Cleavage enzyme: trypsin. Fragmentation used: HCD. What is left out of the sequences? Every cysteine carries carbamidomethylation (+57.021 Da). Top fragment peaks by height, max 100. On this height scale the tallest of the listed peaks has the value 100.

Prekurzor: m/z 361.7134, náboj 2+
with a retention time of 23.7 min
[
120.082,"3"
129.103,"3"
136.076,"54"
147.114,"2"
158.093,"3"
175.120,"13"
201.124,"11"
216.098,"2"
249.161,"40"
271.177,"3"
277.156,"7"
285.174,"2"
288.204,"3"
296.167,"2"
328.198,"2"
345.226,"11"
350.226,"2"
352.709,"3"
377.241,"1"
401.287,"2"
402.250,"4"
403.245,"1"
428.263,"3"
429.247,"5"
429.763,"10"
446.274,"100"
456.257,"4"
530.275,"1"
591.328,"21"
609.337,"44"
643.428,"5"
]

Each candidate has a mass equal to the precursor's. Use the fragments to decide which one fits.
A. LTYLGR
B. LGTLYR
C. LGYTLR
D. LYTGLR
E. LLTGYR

D fits best. b and y ions with a match: 3 for A, 2 for B, 3 for C, 6 for D and 2 for E.

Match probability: 0.99
Labelled peaks: 136.076 imm Y, 158.093 y1-NH3, 175.120 y1, 249.161 a2, 271.177 y2-NH3, 277.156 b2, 288.204 y2, 296.167 y5-H2O^2+, 328.198 y3-NH3, 345.226 y3, 352.709 p-H2O^2+, 428.263 y4-H2O, 429.247 y4-NH3, 446.274 y4, 591.328 y5-H2O, 609.337 y5